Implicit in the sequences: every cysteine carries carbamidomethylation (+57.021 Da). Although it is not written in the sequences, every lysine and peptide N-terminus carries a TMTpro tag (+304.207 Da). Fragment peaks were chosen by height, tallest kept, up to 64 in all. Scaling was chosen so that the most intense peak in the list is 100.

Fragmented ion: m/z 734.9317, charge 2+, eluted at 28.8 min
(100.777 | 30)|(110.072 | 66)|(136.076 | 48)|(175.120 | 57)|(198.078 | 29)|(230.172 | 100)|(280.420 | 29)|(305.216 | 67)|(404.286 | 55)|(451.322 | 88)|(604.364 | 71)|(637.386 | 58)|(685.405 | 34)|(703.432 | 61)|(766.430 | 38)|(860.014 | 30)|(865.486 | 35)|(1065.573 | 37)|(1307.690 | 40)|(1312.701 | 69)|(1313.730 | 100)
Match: VAEVEGEK (99%)
PTMs: only the fixed ones; Molecular formula: C52[13C]14H111N11[15N]4O21; Theoretical neutral mass: 1467.8430 Da; Error: +4.0 ppm; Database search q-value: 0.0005; From protein: Mitochondrial proton/calcium exchanger protein (Letm1, Q9Z2I0); Species: Mus musculus; Observed mass: 1467.849 Da
Annotated peaks: y1 at 451.322 | b3 at 604.364 | intact tag at 305.216 | b4 at 703.432 | y3 at 637.386 | b1 at 404.286 | y4 at 766.430 | y7 at 1065.573 | y5 at 865.486

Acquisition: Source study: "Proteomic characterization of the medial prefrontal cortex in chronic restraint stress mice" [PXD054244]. The origin of the sample is Mus musculus. Sample conditions: material: medial prefrontal cortex. Digestion of the proteins employed trypsin. Data were collected on Orbitrap Fusion Lumos.